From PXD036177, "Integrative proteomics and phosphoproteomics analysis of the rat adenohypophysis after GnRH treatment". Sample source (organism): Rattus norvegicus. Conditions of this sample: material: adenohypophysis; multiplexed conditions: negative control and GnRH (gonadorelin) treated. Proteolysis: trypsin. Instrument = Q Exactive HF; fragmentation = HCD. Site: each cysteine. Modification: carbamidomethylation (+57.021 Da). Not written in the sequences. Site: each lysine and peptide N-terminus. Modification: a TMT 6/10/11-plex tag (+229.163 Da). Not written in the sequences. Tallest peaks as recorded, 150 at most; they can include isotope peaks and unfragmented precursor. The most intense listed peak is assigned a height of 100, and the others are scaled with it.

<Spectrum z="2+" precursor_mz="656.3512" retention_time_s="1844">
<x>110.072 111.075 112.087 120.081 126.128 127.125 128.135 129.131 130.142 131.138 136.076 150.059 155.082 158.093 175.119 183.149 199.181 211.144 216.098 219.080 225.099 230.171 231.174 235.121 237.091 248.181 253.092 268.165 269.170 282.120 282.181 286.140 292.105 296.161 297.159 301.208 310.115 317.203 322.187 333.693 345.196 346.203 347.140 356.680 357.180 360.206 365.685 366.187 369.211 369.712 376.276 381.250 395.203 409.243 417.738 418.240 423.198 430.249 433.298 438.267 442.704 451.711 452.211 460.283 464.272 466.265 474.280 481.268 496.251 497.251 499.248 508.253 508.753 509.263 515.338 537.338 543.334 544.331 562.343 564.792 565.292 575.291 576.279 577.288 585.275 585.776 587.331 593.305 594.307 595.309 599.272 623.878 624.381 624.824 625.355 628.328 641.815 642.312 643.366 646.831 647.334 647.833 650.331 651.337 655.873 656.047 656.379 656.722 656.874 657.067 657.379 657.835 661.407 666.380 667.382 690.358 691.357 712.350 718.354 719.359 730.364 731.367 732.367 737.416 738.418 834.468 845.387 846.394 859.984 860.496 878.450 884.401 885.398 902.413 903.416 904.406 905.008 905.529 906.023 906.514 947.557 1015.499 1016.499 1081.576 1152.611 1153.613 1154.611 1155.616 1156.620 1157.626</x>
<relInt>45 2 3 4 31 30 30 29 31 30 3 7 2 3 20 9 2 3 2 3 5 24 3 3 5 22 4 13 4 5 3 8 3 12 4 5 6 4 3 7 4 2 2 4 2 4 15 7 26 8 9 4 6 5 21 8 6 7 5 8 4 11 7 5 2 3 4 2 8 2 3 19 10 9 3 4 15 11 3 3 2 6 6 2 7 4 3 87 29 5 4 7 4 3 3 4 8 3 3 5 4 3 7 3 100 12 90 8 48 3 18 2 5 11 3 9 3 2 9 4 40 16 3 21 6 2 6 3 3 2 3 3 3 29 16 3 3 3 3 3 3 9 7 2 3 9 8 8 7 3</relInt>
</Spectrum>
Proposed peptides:
- AHVEAPIAGSM (prob. 99%)
Calculated mass: 1310.6856 Da
Precursor error: +1.7 ppm
Intensity explained: 28%
Termini: one end was not made by the enzyme
Order not shown by the fragments: A8-G9
Assignments: 150.059 (y(1)); 237.091 (y(2)); 575.291 (y(6)); 301.208 (b(1)); 438.267 (b(2)); 537.338 (b(3)); 666.380 (b(4)); 737.416 (b(5)); 369.211 (b(5)²⁺); 834.468 (b(6)); 417.738 (b(6)²⁺); 947.557 (b(7)); 474.280 (b(7)²⁺); 219.080 (y(2)-H2O); 347.140 (y(4)-H2O); 360.206 (b(5)-H2O²⁺); 216.098 (internal AGS); 282.181 (internal API); 110.072 (imm H); 230.171 (cleaved tag); 126.128 (tag reporter); 127.125 (tag reporter); 128.135 (tag reporter); 129.131 (tag reporter); 130.142 (tag reporter); 131.138 (tag reporter); 111.075 (imm H 13C); 231.174 (cleaved tag 13C); 369.712 (b(5)²⁺ 13C); 418.240 (b(6)²⁺ 13C); 667.382 (b(4) 13C); 738.418 (b(5) 13C)